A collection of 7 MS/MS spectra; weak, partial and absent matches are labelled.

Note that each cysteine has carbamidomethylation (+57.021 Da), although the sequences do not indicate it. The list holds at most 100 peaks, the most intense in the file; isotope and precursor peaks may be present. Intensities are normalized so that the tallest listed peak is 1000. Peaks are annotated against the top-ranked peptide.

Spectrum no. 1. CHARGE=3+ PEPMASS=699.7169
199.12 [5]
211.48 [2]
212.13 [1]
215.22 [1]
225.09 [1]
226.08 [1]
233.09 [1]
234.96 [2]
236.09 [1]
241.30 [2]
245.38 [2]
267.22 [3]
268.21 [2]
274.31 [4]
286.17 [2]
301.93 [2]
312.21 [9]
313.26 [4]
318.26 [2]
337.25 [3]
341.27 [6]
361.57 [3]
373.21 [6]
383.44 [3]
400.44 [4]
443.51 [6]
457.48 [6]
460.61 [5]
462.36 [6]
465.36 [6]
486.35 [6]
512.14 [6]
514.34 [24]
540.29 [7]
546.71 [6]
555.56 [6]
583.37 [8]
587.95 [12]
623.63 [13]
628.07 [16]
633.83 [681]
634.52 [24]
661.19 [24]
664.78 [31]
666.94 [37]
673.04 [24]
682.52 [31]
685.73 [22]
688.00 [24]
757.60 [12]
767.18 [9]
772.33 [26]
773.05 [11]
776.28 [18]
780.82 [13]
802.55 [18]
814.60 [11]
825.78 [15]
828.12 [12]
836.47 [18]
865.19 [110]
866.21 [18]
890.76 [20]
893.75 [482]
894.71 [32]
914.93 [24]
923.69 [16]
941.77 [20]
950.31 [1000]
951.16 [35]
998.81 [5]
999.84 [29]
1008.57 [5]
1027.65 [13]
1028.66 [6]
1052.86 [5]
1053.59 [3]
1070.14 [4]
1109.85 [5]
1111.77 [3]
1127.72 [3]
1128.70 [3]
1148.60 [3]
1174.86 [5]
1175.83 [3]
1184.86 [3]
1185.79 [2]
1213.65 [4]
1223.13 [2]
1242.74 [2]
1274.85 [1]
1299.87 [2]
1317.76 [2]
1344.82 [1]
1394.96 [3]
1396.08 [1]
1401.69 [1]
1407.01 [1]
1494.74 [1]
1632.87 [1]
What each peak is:
y9++	514.34
y12++	673.04
y14++	772.33
y16++	865.19
y17++	893.75
y18++	950.31
y18+++	633.83
y19++	999.84
y19+++	666.94
b7	682.52
Potential peptides:
1. VVIGGQQAGLFGGPLYTFHK(+8), probability 0.99
Explained intensity: 78%; Taxon: Staphylococcus aureus

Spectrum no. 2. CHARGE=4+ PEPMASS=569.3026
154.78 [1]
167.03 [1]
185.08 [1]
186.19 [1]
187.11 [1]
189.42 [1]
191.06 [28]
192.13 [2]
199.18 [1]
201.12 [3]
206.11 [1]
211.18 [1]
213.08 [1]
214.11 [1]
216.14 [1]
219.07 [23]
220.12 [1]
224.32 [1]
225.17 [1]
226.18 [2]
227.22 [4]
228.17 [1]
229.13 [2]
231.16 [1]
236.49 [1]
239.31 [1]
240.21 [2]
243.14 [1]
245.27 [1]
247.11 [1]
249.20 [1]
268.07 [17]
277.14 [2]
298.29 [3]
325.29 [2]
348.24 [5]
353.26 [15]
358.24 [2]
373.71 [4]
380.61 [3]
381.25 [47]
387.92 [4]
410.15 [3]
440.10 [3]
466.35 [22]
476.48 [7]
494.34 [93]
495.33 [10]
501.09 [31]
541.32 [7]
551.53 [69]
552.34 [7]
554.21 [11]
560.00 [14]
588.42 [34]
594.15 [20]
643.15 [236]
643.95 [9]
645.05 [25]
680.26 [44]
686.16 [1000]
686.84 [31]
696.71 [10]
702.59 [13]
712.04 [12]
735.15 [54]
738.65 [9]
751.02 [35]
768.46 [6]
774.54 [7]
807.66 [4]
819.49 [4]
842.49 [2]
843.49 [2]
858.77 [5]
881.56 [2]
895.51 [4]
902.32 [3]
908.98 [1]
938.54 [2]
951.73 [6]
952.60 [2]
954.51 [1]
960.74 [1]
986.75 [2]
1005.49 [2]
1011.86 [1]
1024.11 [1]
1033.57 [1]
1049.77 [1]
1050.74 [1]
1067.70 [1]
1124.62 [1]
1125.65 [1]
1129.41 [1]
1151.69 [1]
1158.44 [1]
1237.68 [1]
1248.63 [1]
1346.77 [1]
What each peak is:
y11++	588.42
y12++	645.05
y14++	751.02
y14+++	501.09
y16+++	594.15
y18+++	686.16
y19+++	735.15
b2	219.07
a2	191.06
Potential peptides:
1. AFEFR(+10)LPDIGEGIHEGEIVK(+8), probability 0.99
Explained intensity: 61%

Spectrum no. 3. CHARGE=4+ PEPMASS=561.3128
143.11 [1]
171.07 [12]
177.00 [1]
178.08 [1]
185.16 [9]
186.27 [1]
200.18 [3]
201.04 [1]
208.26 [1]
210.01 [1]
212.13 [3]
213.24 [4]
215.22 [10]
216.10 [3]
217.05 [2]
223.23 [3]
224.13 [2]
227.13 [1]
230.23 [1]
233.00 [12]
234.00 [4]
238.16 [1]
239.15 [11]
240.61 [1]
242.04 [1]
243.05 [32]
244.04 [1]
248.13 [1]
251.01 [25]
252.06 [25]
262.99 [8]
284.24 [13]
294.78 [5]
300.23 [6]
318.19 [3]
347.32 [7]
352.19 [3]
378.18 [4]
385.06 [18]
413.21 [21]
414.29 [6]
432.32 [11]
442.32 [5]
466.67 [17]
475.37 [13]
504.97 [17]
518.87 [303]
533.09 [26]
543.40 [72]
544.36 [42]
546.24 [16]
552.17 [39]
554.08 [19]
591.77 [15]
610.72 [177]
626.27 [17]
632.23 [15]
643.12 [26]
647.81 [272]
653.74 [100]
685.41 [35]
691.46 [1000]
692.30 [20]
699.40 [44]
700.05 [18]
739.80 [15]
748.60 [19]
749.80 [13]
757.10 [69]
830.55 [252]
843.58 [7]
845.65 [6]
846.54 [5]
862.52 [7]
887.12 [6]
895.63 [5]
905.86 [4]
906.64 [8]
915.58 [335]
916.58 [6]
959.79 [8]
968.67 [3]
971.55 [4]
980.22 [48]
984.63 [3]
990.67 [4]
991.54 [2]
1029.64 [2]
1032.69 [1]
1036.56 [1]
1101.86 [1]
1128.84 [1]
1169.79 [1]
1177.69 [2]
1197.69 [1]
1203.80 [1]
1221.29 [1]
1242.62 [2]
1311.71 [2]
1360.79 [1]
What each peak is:
y11++	643.12
y12++	699.40
y13++	757.10
y14++	830.55
y16++	915.58
y16+++	610.72
y17++	980.22
y17+++	653.74
y18+++	691.46
b4	413.21
y6-NH3	685.41
y17-H2O+++	647.81
b4 13C	414.29
Potential peptides:
1. AVIEGIFDIDESK(+8)DAIHILK(+8), probability 0.90
Explained intensity: 69%; Taxon: Staphylococcus aureus

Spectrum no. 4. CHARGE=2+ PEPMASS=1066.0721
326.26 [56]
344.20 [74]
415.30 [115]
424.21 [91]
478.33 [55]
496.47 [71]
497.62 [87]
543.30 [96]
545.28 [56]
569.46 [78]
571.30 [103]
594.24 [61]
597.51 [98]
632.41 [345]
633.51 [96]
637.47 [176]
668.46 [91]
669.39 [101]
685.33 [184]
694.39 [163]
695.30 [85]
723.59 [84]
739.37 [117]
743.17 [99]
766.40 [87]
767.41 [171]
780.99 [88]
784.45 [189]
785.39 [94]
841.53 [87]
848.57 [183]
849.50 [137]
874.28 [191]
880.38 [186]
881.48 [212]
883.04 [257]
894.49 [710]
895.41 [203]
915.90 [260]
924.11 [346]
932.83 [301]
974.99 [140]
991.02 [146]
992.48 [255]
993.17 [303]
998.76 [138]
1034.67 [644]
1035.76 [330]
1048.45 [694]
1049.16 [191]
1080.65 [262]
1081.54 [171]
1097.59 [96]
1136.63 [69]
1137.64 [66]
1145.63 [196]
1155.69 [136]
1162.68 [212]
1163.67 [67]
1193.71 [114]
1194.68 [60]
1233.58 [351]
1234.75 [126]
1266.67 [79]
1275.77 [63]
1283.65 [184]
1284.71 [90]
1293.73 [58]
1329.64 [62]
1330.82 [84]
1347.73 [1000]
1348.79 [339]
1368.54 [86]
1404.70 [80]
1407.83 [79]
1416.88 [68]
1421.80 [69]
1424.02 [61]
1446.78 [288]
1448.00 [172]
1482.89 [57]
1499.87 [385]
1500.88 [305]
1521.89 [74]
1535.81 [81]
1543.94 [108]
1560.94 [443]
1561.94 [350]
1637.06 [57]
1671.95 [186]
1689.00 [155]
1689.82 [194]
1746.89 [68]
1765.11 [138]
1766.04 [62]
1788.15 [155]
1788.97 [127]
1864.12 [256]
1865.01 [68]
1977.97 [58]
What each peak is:
y4	496.47
y5	632.41
y7	848.57
y9	1034.67
y10	1162.68
y11	1233.58
y12	1347.73
y13	1446.78
y14	1560.94
y14++	780.99
y15	1689.00
y16	1788.15
y16++	894.49
b3	344.20
b5	571.30
b6	685.33
b7	784.45
b10	1097.59
b12	1283.65
b14	1499.87
b16	1765.11
b16++	883.04
b17	1864.12
b17++	932.83
y4-H2O	478.33
y10-NH3	1145.63
y12-H2O	1329.64
y12-NH3	1330.82
y15-NH3	1671.95
b3-H2O	326.26
b6-NH3	668.46
b7-H2O	766.40
b7-NH3	767.41
b8-H2O	880.38
b8-NH3	881.48
b10-NH3	1080.65
b11-H2O	1136.63
b12-NH3	1266.67
b14-NH3	1482.89
b16-H2O	1746.89
a4	415.30
a5	543.30
y5 13C	633.51
b7 13C	785.39
y9 13C	1035.76
b10-NH3 13C	1081.54
y10 13C	1163.67
y11 13C	1234.75
b12 13C	1284.71
y12 13C	1348.79
b14 13C	1500.88
y14 13C	1561.94
y15 13C	1689.82
b16 13C	1766.04
y16 13C	1788.97
b17 13C	1865.01
Potential peptides:
1. FPVVQNVNAQGETDK(+8)EVIK(+8), probability 0.99
Explained intensity: 66%

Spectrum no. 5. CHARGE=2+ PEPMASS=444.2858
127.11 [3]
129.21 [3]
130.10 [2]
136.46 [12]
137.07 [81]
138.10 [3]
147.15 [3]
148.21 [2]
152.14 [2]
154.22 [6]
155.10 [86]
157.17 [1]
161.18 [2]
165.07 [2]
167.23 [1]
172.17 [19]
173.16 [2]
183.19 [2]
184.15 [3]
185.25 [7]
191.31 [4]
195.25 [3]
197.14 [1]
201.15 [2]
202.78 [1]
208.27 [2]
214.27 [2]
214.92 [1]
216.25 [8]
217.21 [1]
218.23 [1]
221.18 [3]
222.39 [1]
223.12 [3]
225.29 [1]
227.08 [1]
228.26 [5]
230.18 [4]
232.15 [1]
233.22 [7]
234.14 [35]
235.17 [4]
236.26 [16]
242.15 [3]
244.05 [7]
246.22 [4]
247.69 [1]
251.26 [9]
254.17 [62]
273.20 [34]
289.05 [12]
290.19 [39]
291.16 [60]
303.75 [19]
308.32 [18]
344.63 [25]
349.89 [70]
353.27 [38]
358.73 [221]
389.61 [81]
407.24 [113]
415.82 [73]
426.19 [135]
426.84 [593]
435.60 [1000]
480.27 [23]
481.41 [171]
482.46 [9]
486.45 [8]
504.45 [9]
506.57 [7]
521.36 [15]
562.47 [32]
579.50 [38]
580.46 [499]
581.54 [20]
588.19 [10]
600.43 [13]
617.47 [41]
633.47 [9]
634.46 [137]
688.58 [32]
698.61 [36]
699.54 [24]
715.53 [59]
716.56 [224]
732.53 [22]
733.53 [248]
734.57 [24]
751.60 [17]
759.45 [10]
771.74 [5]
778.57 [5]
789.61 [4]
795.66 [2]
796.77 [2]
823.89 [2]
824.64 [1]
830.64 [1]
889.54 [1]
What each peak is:
y2	254.17
y4	481.41
y5	580.46
y6	716.56
y7++	415.82
b4	407.24
b6	634.46
b7	733.53
y1-H2O	137.07
y5-H2O	562.47
y6-H2O	698.61
b3-H2O	290.19
b3-NH3	291.16
b6-NH3	617.47
b7-H2O	715.53
b2-NH3 or y1	155.10
precursor-H2O++	435.60
y4 13C	482.46
y5 13C	581.54
b7 13C	734.57
Potential peptides:
1. GNK(+8)VNIVK(+8), probability 0.99
Explained intensity: 64%

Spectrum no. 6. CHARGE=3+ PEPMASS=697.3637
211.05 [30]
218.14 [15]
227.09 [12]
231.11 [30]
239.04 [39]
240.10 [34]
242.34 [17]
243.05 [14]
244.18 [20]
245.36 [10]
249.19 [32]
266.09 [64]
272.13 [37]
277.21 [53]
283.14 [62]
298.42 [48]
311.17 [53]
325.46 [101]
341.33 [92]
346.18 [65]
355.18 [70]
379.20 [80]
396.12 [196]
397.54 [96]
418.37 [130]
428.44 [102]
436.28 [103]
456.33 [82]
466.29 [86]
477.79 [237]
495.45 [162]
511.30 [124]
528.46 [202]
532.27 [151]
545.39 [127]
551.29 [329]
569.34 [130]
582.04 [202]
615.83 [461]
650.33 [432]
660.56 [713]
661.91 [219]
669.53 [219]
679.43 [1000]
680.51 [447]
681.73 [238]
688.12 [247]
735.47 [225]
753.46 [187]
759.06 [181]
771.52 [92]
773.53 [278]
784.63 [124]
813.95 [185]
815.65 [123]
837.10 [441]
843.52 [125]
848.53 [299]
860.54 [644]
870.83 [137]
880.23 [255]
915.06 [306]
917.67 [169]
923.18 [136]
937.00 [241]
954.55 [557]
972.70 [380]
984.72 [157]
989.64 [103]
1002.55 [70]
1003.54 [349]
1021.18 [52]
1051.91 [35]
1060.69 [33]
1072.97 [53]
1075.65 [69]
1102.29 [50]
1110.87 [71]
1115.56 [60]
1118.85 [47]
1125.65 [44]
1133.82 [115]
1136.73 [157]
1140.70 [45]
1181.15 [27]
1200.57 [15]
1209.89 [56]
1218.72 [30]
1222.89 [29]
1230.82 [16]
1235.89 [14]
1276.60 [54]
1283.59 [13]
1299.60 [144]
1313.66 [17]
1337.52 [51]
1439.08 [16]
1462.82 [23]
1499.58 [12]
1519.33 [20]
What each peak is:
y4	418.37
y5	532.27
y6	660.56
y7	773.53
y8	860.54
y9	989.64
y9++	495.45
y10	1136.73
b3	355.18
b7	669.53
b9++	428.44
b10	954.55
b10++	477.79
b11++	551.29
b12++	615.83
b16++	837.10
b18++	937.00
b19++	972.70
y8-NH3	843.52
y11-NH3	1218.72
b13-H2O++	650.33
Potential peptides:
1. (+26)-KEAGSAVDAVFESIQNSLAK, probability 0.80

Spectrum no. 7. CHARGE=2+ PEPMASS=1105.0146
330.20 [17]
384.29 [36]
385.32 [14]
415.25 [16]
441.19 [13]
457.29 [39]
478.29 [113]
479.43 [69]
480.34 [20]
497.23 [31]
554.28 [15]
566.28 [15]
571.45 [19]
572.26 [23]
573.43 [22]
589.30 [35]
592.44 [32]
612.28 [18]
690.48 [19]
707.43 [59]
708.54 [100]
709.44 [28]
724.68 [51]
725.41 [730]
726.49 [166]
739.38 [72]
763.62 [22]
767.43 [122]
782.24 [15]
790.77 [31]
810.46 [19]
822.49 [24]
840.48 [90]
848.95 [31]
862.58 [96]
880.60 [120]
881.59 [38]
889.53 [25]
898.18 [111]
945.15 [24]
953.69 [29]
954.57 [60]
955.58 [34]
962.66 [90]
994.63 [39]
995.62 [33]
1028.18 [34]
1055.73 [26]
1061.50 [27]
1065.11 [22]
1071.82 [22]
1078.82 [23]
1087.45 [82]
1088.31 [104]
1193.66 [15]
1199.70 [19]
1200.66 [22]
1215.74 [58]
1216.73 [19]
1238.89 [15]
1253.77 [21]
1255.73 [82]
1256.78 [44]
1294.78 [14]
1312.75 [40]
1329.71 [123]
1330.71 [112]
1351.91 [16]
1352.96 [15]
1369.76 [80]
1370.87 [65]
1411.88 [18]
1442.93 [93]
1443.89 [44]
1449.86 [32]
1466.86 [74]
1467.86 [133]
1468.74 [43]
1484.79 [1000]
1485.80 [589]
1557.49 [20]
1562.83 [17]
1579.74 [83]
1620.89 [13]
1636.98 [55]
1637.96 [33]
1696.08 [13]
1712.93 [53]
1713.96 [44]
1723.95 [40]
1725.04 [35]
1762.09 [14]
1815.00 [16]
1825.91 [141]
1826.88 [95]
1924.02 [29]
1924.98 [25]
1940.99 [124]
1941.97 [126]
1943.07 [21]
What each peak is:
y3	384.29
y6	725.41
y7	840.48
y8	954.57
y10	1215.74
y11	1329.71
y12	1442.93
y13	1579.74
y14	1636.98
y15	1723.95
y16++	898.18
y17++	962.66
y18++	1055.73
b7	767.43
b8	880.60
b9	994.63
b11	1255.73
b12	1369.76
b13	1484.79
b15	1712.93
b16	1825.91
b17	1940.99
y6-H2O	707.43
y6-NH3	708.54
y7-H2O	822.49
y11-NH3	1312.75
b13-H2O	1466.86
b13-NH3	1467.86
a7	739.38
b8-H2O or y15++	862.58
y6-NH3 13C	709.44
y6 13C	726.49
b8 13C	881.59
y8 13C	955.58
y10 13C	1216.73
b11 13C	1256.78
y11 13C	1330.71
b12 13C	1370.87
y12 13C	1443.89
b13-NH3 13C	1468.74
b13 13C	1485.80
y14 13C	1637.96
b15 13C	1713.96
y15 13C	1725.04
b16 13C	1826.88
b17 13C	1941.97
Potential peptides:
1. VWEASGHLNNFNDPMIDNK(+8), probability 0.99
Explained intensity: 79%; Taxon: Staphylococcus aureus

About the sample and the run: Taxon: Staphylococcus aureus subsp. aureus str. Newman. Protein cleavage by trypsin. Fragments were measured at unit resolution, so match them within 0.5 m/z.